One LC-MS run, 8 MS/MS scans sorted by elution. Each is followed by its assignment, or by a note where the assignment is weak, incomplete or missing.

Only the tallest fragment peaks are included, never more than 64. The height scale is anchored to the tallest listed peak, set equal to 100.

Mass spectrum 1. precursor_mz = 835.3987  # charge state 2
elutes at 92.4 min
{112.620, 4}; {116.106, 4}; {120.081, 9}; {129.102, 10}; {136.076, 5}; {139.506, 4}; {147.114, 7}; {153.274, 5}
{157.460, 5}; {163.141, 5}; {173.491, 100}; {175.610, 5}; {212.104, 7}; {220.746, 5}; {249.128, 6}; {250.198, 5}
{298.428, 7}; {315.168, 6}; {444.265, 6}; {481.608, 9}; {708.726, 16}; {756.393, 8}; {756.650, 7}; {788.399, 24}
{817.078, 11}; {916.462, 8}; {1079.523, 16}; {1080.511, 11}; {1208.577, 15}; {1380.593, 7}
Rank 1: SAVGFEYQGK[+226.0776]TEK 85%
PTMs: biotinylation on K10; Theoretical neutral mass: 1668.7818 Da; Matched intensity: 30%; Bonds covered: 6 of 12; From protein: Src substrate cortactin (CTTN, Q14247); Organism: Homo sapiens; Precursor neutral mass: 1668.783 Da; Order not shown by the fragments: S1-G4, G9-E12
Fragment ions:
{112.620, 4} n/a; {116.106, 4} n/a; {120.081, 9} immonium F; {129.102, 10} y1-H2O; {136.076, 5} immonium Y; {139.506, 4} n/a; {147.114, 7} y1; {153.274, 5} n/a
{157.460, 5} n/a; {163.141, 5} n/a; {173.491, 100} n/a; {175.610, 5} n/a; {212.104, 7} n/a; {220.746, 5} n/a; {249.128, 6} n/a; {250.198, 5} n/a
{298.428, 7} n/a; {315.168, 6} b4; {444.265, 6} n/a; {481.608, 9} n/a; {708.726, 16} n/a; {756.393, 8} n/a; {756.650, 7} n/a; {788.399, 24} y5
{817.078, 11} n/a; {916.462, 8} y6; {1079.523, 16} y7; {1080.511, 11} n/a; {1208.577, 15} y8; {1380.593, 7} n/a

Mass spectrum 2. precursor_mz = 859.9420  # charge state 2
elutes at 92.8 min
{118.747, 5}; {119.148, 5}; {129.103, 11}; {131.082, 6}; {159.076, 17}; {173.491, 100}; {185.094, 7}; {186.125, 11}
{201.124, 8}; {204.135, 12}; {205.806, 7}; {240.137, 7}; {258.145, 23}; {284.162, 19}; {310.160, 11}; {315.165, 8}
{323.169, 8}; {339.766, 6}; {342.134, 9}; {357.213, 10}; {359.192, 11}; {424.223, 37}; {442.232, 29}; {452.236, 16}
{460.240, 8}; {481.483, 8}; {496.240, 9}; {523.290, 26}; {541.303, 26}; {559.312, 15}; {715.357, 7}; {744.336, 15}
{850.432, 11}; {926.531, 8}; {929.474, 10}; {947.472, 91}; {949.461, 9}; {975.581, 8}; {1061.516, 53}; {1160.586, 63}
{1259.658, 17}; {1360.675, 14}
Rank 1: SAVTTVVNPK[+226.0776]YEGK 90%
PTMs: biotinylation on K10; Theoretical neutral mass: 1717.8709 Da; Matched intensity: 60%; Bonds covered: 9 of 13; From protein: Integrin beta-1 (ITGB1, P05556); Organism: Homo sapiens; Precursor neutral mass: 1717.869 Da; Order not shown by the fragments: S1-A2, P9-K10, Y11-E12, G13-K14
Fragment ions:
{118.747, 5} n/a; {119.148, 5} n/a; {129.103, 11} y1-H2O; {131.082, 6} a2; {159.076, 17} b2; {173.491, 100} n/a; {185.094, 7} n/a; {186.125, 11} y2-H2O
{201.124, 8} int(VT); {204.135, 12} y2; {205.806, 7} n/a; {240.137, 7} b3-H2O; {258.145, 23} b3; {284.162, 19} n/a; {310.160, 11} n/a; {315.165, 8} y3-H2O
{323.169, 8} n/a; {339.766, 6} n/a; {342.134, 9} n/a; {357.213, 10} n/a; {359.192, 11} b4; {424.223, 37} n/a; {442.232, 29} b5-H2O; {452.236, 16} int(PK[+226.0776])
{460.240, 8} b5; {481.483, 8} n/a; {496.240, 9} y4; {523.290, 26} n/a; {541.303, 26} b6-H2O; {559.312, 15} b6; {715.357, 7} n/a; {744.336, 15} int(PK[+226.0776]YE)
{850.432, 11} n/a; {926.531, 8} n/a; {929.474, 10} n/a; {947.472, 91} y6; {949.461, 9} n/a; {975.581, 8} n/a; {1061.516, 53} y7; {1160.586, 63} y8
{1259.658, 17} y9; {1360.675, 14} y10

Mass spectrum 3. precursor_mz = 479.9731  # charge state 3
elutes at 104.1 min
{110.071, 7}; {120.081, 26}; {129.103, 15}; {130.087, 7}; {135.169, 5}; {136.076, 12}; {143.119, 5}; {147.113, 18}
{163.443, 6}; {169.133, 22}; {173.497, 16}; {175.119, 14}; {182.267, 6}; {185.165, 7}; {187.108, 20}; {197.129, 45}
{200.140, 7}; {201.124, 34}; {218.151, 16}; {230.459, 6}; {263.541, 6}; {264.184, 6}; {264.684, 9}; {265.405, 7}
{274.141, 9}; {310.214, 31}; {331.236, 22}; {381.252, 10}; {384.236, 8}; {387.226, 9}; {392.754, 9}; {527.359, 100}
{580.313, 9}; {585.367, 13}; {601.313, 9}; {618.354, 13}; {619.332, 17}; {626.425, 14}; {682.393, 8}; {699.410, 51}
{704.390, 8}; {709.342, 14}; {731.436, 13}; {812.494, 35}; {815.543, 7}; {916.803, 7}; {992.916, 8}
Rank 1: LSK[+58.0055]VVNIVPVIAK 75%
Precursor neutral mass: 1436.897 Da
Fragment ions:
{110.071, 7} n/a; {120.081, 26} n/a; {129.103, 15} y1-H2O; {130.087, 7} y1-NH3; {135.169, 5} n/a; {136.076, 12} n/a; {143.119, 5} n/a; {147.113, 18} y1
{163.443, 6} n/a; {169.133, 22} int(VP-CO); {173.497, 16} n/a; {175.119, 14} n/a; {182.267, 6} n/a; {185.165, 7} n/a; {187.108, 20} n/a; {197.129, 45} int(VP)
{200.140, 7} y2-H2O; {201.124, 34} b2; {218.151, 16} y2; {230.459, 6} n/a; {263.541, 6} n/a; {264.184, 6} y5^2; {264.684, 9} n/a; {265.405, 7} n/a
{274.141, 9} int(SK[+58.0055]); {310.214, 31} int(IVP); {331.236, 22} y3; {381.252, 10} int(PVIA); {384.236, 8} n/a; {387.226, 9} b3; {392.754, 9} n/a; {527.359, 100} y5
{580.313, 9} n/a; {585.367, 13} b5; {601.313, 9} n/a; {618.354, 13} n/a; {619.332, 17} n/a; {626.425, 14} y6; {682.393, 8} n/a; {699.410, 51} b6
{704.390, 8} n/a; {709.342, 14} n/a; {731.436, 13} n/a; {812.494, 35} b7; {815.543, 7} n/a; {916.803, 7} n/a; {992.916, 8} n/a

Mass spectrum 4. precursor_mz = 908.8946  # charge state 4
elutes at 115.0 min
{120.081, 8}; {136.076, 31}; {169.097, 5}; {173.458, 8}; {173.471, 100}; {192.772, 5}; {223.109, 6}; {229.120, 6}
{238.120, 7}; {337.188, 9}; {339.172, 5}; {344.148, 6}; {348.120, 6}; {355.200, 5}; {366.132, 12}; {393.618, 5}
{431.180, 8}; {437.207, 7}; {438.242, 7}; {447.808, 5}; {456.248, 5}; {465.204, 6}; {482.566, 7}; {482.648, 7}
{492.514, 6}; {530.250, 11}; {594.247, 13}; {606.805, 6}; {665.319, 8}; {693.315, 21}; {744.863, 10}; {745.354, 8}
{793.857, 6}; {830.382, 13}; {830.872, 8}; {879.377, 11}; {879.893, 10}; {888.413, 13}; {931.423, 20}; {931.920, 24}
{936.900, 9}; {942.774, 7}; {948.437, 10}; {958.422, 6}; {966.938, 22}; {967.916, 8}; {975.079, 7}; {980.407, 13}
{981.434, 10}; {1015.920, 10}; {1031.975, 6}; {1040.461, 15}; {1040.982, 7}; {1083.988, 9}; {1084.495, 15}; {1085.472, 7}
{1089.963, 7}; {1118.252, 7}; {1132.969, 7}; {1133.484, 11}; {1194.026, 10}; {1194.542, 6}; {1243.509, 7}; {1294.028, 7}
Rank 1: YSDVEVPASVTGYSFASDGDSGTC[+58.0055]S[+79.9663]PLRHSFQK 35%; alternatively YSDVEVPASVTGYSFASDGDSGTC[+58.0055]SPLRHS[+79.9663]FQK 30%; alternatively YSDVEVPASVTGYSFASDGDS[+79.9663]GTC[+58.0055]SPLRHSFQK 10%
Localization is not certain.
Precursor neutral mass: 3631.549 Da
Fragment ions (top candidate):
{120.081, 8} immonium F; {136.076, 31} immonium Y; {169.097, 5} n/a; {173.458, 8} n/a; {173.471, 100} n/a; {192.772, 5} n/a; {223.109, 6} a2; {229.120, 6} n/a
{238.120, 7} n/a; {337.188, 9} n/a; {339.172, 5} n/a; {344.148, 6} int(DVE); {348.120, 6} b3-H2O; {355.200, 5} int(VPAS); {366.132, 12} b3; {393.618, 5} n/a
{431.180, 8} int(SDVE); {437.207, 7} a4; {438.242, 7} n/a; {447.808, 5} n/a; {456.248, 5} int(PASVT); {465.204, 6} b4; {482.566, 7} n/a; {482.648, 7} n/a
{492.514, 6} n/a; {530.250, 11} n/a; {594.247, 13} b5; {606.805, 6} n/a; {665.319, 8} a6; {693.315, 21} b6; {744.863, 10} n/a; {745.354, 8} n/a
{793.857, 6} n/a; {830.382, 13} y15-H3PO4^2; {830.872, 8} n/a; {879.377, 11} y15^2; {879.893, 10} n/a; {888.413, 13} n/a; {931.423, 20} y17-H3PO4^2; {931.920, 24} y17-H3PO4^2 isotope
{936.900, 9} y16^2; {942.774, 7} n/a; {948.437, 10} b9; {958.422, 6} n/a; {966.938, 22} y18-H3PO4^2; {967.916, 8} n/a; {975.079, 7} n/a; {980.407, 13} y17^2
{981.434, 10} n/a; {1015.920, 10} y18^2; {1031.975, 6} n/a; {1040.461, 15} y19-H3PO4^2; {1040.982, 7} n/a; {1083.988, 9} y20-H3PO4^2; {1084.495, 15} y20-H3PO4^2 isotope; {1085.472, 7} n/a
{1089.963, 7} n/a; {1118.252, 7} n/a; {1132.969, 7} y20^2; {1133.484, 11} n/a; {1194.026, 10} y22-H3PO4^2; {1194.542, 6} n/a; {1243.509, 7} n/a; {1294.028, 7} n/a

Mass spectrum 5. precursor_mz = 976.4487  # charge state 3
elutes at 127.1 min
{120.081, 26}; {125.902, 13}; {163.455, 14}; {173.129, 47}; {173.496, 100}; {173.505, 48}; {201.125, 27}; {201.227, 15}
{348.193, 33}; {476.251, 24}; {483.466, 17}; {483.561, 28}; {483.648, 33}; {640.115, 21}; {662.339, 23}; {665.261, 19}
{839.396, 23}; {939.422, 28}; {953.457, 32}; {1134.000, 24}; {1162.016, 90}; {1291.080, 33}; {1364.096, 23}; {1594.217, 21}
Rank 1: SIFSGIGSTAEPVSQSTTSDYQWDVSR with a sodium ion in place of a proton (+21.982 Da) (unlocalised) 40%
Precursor neutral mass: 2926.324 Da
Fragment ions:
{120.081, 26} immonium F; {125.902, 13} n/a; {163.455, 14} n/a; {173.129, 47} a2; {173.496, 100} n/a; {173.505, 48} n/a; {201.125, 27} b2; {201.227, 15} n/a
{348.193, 33} b3; {476.251, 24} y4; {483.466, 17} n/a; {483.561, 28} n/a; {483.648, 33} n/a; {640.115, 21} n/a; {662.339, 23} b7; {665.261, 19} n/a
{839.396, 23} n/a; {939.422, 28} y16^2; {953.457, 32} y7; {1134.000, 24} n/a; {1162.016, 90} y21^2; {1291.080, 33} n/a; {1364.096, 23} y25^2; {1594.217, 21} n/a

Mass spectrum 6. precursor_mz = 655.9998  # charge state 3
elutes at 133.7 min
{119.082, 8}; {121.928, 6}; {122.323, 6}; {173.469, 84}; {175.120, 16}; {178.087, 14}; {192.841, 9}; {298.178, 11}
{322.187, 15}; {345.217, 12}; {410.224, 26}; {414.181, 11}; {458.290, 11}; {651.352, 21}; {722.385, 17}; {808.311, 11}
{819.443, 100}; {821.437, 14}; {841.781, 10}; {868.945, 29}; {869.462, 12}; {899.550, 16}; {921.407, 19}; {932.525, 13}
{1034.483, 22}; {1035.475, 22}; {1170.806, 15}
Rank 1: TQDASGPELILPASIEFR, carrying a sodium ion in place of a proton (+21.982 Da) at an undetermined site 90%
From protein: Afadin (AFDN, P55196); Organism: Homo sapiens; Precursor neutral mass: 1964.978 Da
Fragment ions:
{119.082, 8} n/a; {121.928, 6} n/a; {122.323, 6} n/a; {173.469, 84} n/a; {175.120, 16} y1; {178.087, 14} n/a; {192.841, 9} n/a; {298.178, 11} n/a
{322.187, 15} y2; {345.217, 12} n/a; {410.224, 26} y7^2; {414.181, 11} n/a; {458.290, 11} n/a; {651.352, 21} y5; {722.385, 17} y6; {808.311, 11} b8
{819.443, 100} y7; {821.437, 14} n/a; {841.781, 10} n/a; {868.945, 29} y16^2; {869.462, 12} n/a; {899.550, 16} n/a; {921.407, 19} b9; {932.525, 13} y8
{1034.483, 22} b10; {1035.475, 22} n/a; {1170.806, 15} n/a

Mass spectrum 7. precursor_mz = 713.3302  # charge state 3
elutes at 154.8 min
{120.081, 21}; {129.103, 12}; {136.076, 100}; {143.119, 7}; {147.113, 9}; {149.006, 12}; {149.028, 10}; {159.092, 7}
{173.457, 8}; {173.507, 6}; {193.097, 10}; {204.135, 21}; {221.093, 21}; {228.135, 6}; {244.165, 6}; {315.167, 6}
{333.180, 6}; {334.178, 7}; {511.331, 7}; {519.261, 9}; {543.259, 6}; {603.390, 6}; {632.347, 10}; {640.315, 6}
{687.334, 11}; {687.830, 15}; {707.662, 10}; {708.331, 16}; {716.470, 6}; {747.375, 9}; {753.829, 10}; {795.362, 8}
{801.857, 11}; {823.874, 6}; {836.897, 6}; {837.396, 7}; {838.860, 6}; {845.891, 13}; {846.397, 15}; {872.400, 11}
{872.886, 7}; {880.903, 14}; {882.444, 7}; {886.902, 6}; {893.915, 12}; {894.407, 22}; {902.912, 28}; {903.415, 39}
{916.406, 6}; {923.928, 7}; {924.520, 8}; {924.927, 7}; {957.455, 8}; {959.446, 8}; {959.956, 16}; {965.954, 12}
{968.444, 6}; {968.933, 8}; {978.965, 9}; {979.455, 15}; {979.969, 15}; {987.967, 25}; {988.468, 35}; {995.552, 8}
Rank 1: YGINTTDIFQTVDLWEGK plus a calcium ion in place of two protons (+37.947 Da), site not determined 90%
From protein: Transgelin-2 (TAGLN2, P37802); Organism: Homo sapiens; Precursor neutral mass: 2136.969 Da
Fragment ions:
{120.081, 21} immonium F; {129.103, 12} y1-H2O; {136.076, 100} immonium Y; {143.119, 7} n/a; {147.113, 9} y1; {149.006, 12} n/a; {149.028, 10} n/a; {159.092, 7} immonium W
{173.457, 8} n/a; {173.507, 6} n/a; {193.097, 10} a2; {204.135, 21} y2; {221.093, 21} b2; {228.135, 6} int(IN); {244.165, 6} n/a; {315.167, 6} y3-H2O
{333.180, 6} y3; {334.178, 7} b3; {511.331, 7} n/a; {519.261, 9} y4; {543.259, 6} n/a; {603.390, 6} n/a; {632.347, 10} y5; {640.315, 6} n/a
{687.334, 11} n/a; {687.830, 15} n/a; {707.662, 10} precursor-NH3^3; {708.331, 16} n/a; {716.470, 6} n/a; {747.375, 9} y6; {753.829, 10} n/a; {795.362, 8} y13^2
{801.857, 11} n/a; {823.874, 6} n/a; {836.897, 6} y14-H2O^2; {837.396, 7} y14-H2O^2 isotope; {838.860, 6} n/a; {845.891, 13} y14^2; {846.397, 15} y14^2 isotope; {872.400, 11} n/a
{872.886, 7} n/a; {880.903, 14} n/a; {882.444, 7} n/a; {886.902, 6} n/a; {893.915, 12} y15-H2O^2; {894.407, 22} y15-NH3^2; {902.912, 28} y15^2; {903.415, 39} y15^2 isotope
{916.406, 6} n/a; {923.928, 7} n/a; {924.520, 8} n/a; {924.927, 7} n/a; {957.455, 8} n/a; {959.446, 8} y16^2; {959.956, 16} y16^2 isotope; {965.954, 12} n/a
{968.444, 6} n/a; {968.933, 8} n/a; {978.965, 9} y17-H2O^2; {979.455, 15} y17-NH3^2; {979.969, 15} n/a; {987.967, 25} y17^2; {988.468, 35} y17^2 isotope; {995.552, 8} n/a

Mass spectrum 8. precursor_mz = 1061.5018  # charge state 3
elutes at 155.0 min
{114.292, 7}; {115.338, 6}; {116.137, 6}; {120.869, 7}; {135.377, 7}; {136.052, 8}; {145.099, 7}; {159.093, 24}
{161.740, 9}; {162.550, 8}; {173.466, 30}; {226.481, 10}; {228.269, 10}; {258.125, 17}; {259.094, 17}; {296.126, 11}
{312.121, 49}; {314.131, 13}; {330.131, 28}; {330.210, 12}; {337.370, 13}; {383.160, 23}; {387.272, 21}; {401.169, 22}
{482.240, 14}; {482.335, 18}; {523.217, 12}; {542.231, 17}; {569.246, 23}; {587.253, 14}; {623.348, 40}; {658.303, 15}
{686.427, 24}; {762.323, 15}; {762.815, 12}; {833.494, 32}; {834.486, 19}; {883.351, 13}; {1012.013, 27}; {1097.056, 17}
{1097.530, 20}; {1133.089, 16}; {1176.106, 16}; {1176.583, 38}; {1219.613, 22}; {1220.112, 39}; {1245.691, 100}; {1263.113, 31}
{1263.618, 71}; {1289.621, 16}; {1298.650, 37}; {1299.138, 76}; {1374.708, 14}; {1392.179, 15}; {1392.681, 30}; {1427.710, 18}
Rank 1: EEAAWASSSAGNPADGLATEPESVFALDVLR with a sodium ion in place of a proton (+21.982 Da) (unlocalised) 40%
Precursor neutral mass: 3181.484 Da
Fragment ions:
{114.292, 7} n/a; {115.338, 6} n/a; {116.137, 6} n/a; {120.869, 7} n/a; {135.377, 7} n/a; {136.052, 8} n/a; {145.099, 7} n/a; {159.093, 24} immonium W
{161.740, 9} n/a; {162.550, 8} n/a; {173.466, 30} n/a; {226.481, 10} n/a; {228.269, 10} n/a; {258.125, 17} int(AW); {259.094, 17} b2; {296.126, 11} n/a
{312.121, 49} b3-H2O; {314.131, 13} n/a; {330.131, 28} b3; {330.210, 12} n/a; {337.370, 13} n/a; {383.160, 23} b4-H2O; {387.272, 21} y3; {401.169, 22} b4
{482.240, 14} n/a; {482.335, 18} n/a; {523.217, 12} n/a; {542.231, 17} n/a; {569.246, 23} b5-H2O; {587.253, 14} b5; {623.348, 40} y11^2; {658.303, 15} n/a
{686.427, 24} y6; {762.323, 15} n/a; {762.815, 12} n/a; {833.494, 32} y7; {834.486, 19} n/a; {883.351, 13} n/a; {1012.013, 27} n/a; {1097.056, 17} y21^2
{1097.530, 20} n/a; {1133.089, 16} n/a; {1176.106, 16} y23^2; {1176.583, 38} n/a; {1219.613, 22} y24^2; {1220.112, 39} y24^2 isotope; {1245.691, 100} y11; {1263.113, 31} y25^2
{1263.618, 71} y25^2 isotope; {1289.621, 16} y26-H2O^2; {1298.650, 37} y26^2; {1299.138, 76} n/a; {1374.708, 14} y12; {1392.179, 15} n/a; {1392.681, 30} n/a; {1427.710, 18} n/a

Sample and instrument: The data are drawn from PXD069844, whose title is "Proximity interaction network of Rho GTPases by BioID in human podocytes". organism=Homo sapiens. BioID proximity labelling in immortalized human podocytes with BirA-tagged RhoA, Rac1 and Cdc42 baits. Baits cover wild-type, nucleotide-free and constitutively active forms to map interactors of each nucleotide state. Protease: trypsin. Instrument | Orbitrap Fusion.